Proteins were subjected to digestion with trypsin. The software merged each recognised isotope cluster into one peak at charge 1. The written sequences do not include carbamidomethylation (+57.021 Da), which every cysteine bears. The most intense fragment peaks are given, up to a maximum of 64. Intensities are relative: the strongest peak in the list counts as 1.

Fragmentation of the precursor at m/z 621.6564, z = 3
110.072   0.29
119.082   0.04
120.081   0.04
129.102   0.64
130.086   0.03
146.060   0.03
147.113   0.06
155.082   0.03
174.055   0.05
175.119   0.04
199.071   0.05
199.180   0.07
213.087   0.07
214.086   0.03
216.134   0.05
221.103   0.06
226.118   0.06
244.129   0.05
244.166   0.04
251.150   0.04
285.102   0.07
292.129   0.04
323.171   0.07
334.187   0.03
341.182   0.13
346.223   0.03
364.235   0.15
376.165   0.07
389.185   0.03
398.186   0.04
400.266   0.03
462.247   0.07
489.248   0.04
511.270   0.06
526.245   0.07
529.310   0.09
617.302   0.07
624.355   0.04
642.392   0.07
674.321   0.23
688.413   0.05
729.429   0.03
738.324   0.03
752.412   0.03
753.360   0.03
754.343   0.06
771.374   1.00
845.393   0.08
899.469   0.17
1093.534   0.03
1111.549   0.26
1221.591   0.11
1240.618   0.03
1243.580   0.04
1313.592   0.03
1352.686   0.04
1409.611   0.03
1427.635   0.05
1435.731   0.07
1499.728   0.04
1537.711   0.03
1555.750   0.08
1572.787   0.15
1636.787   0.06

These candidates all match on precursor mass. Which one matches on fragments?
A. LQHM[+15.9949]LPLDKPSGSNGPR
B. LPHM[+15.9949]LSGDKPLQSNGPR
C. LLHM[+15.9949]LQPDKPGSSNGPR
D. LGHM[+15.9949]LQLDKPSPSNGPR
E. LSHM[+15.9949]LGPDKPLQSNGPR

Option C. In terms of matched b and y ions, the counts are 5 for A, 1 for B, 13 for C, 1 for D and 1 for E.

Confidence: almost certain
Labelled peaks: y8 = 771.374, immonium H = 110.072, y11 = 1111.549, y7 = 674.321, y9 = 899.469, y15-CH4SO = 1572.787, b3 = 364.235, PDK internal = 341.182, y12-H2O = 1221.591, a2 = 199.180, HM[+15.9949]LQ internal = 526.245, y6 = 617.302, PD internal = 213.087, HM[+15.9949] internal = 285.102, y14-CH4SO = 1435.731, b4 = 511.270, QP internal = 226.118, y15 = 1636.787, y8-NH3 = 754.343, DK internal = 244.129, b6-CH4SO = 688.413, DK-CO internal = 216.134, b5 = 624.355, y1 = 175.119, LH internal = 251.150, y14 = 1499.728, LHM[+15.9949] internal = 398.186, y13 = 1352.686, b6 = 752.412, y8-H2O = 753.360, M[+15.9949]LQ internal = 389.185, b3-H2O = 346.223, y11-H2O = 1093.534, PG internal = 155.082